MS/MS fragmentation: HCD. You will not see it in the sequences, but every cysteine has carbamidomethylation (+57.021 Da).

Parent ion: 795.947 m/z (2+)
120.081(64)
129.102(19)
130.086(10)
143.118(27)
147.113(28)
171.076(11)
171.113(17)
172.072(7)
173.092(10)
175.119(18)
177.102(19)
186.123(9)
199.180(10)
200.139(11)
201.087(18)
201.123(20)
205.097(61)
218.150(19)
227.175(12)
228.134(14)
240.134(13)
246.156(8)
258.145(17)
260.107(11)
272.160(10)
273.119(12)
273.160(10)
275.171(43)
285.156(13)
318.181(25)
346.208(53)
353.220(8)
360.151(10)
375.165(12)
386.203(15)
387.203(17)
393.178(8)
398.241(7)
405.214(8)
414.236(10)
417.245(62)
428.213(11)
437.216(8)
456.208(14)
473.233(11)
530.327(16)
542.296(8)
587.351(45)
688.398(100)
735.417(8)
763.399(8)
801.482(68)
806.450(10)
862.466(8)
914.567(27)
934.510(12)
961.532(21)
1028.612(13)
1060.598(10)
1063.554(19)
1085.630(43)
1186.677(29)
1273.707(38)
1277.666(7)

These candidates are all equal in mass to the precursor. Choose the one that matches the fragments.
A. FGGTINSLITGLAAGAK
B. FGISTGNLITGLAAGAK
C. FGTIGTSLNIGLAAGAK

B (FGISTGNLITGLAAGAK). b and y ions with a match: 11 for A, 17 for B and 8 for C.

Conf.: 0.99
Peak assignments: y1 at 147.113; y2 at 218.150; y3 at 275.171; y4 at 346.208; y5 at 417.245; y6 at 530.327; y7 at 587.351; y8 at 688.398; y9 at 801.482; y10 at 914.567; y11 at 1028.612; y12 at 1085.630; y13 at 1186.677; y14 at 1273.707; b2 at 205.097; b3 at 318.181; b4 at 405.214; y1-H2O at 129.102; y1-NH3 at 130.086; y2-H2O at 200.139; y2-NH3 at 201.123; y3-NH3 at 258.145; b4-H2O at 387.203; a2 at 177.102; GI-CO internal at 143.118; GI internal at 171.113; GN internal at 172.072; LI-CO internal at 199.180; LI internal at 227.175; NL internal at 228.134; ITG internal at 272.160; TGN internal at 273.119; GNL internal at 285.156; STGN internal at 360.151; TGNL internal at 386.203; GNLI internal at 398.241; imm F at 120.081